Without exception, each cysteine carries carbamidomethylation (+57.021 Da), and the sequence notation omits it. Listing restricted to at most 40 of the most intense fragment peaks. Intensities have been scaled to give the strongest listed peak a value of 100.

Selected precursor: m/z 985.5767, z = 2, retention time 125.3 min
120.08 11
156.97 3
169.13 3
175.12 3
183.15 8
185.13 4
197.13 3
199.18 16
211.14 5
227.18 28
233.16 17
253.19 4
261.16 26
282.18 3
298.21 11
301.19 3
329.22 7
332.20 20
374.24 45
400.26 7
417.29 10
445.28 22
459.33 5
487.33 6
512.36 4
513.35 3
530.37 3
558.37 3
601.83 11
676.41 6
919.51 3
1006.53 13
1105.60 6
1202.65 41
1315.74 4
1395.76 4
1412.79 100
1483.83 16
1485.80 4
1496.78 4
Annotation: 175.12 y1 +R | 676.41 y5 | 919.51 y7 +NE | 1006.53 y8 +S | 1105.60 y9 +V | 1202.65 y10 +P | 601.83 y10^2 | 1315.74 y11 +L | 1412.79 y12 +P | 1483.83 y13 +A | 227.18 b2 +II | 374.24 b3 +F | 487.33 b4 +L | 558.37 b5 +A | 1395.76 y12-17 | 199.18 a2 | 459.33 a4 | 530.37 a5 | 169.13 PV-28 internal | 183.15 PL-28 internal | 185.13 LA internal | 197.13 PV internal | 211.14 PL internal | 233.16 IF-28 internal | 261.16 IF internal | 282.18 LAP internal | 332.20 FLA internal | 445.28 IFLA internal | 120.08 imm. F
Match: IIFLAPLPVSNEFLLQR (99%)
Modified residues: none
Calculated mass: 1969.1401 Da
Mass error: -0.6 ppm
Bonds covered: 11 of 16
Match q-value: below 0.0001
Order not shown by the fragments: N11-E12, F13-Q16

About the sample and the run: Sample source (organism): Helicobacter cinaedi CCUG 18818 = ATCC BAA-847. Recorded for this sample: strain: ATCC BAA-847. Cleavage enzyme: trypsin. MS used: Q Exactive HF.